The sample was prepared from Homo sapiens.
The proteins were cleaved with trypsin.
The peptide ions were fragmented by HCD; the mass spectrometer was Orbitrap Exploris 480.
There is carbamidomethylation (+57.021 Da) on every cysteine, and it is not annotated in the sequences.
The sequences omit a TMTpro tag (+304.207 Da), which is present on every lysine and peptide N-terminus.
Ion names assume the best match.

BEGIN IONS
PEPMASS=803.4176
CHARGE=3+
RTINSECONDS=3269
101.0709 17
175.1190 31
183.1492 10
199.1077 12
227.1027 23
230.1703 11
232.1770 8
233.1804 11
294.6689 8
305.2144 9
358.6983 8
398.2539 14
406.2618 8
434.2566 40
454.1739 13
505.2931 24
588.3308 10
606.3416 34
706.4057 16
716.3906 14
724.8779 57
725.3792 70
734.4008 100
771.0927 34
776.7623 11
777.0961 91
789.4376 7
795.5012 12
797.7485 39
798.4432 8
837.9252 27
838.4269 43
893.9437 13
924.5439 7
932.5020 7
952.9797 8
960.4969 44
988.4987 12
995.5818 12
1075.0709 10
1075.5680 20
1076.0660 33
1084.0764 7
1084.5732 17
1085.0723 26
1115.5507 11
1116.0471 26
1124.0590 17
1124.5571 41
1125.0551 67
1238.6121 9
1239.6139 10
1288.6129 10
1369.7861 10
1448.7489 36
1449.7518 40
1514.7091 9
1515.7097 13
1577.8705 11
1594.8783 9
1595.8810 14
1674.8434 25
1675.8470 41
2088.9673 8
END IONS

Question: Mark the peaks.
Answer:
734.4008 b4
725.3792 y9²⁺+i
724.8779 y9²⁺
960.4969 b6
838.4269 y11²⁺+i
1675.8470 y11+i
434.2566 b1
1449.7518 y9+i
797.7485 precursor-NH3³⁺
1448.7489 y9
606.3416 b3
175.1190 y1
837.9252 y11²⁺
1674.8434 y11
505.2931 b2
101.0709 Imm-Q
706.4057 a4
716.3906 b4-H2O
398.2539 y4²⁺
454.1739 internal PIY[+79.9663]
995.5818 y6
795.5012 y4
1239.6139 y7+i
588.3308 b3-H2O
305.2144 cleaved tag
1238.6121 y7
406.2618 a1
924.5439 y5
932.5020 a6

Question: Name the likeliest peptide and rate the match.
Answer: {"EATQPEPIY[+79.9663]AESTKR": "99%"}

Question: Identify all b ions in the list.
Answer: b1, b2, b3, b4 and b6.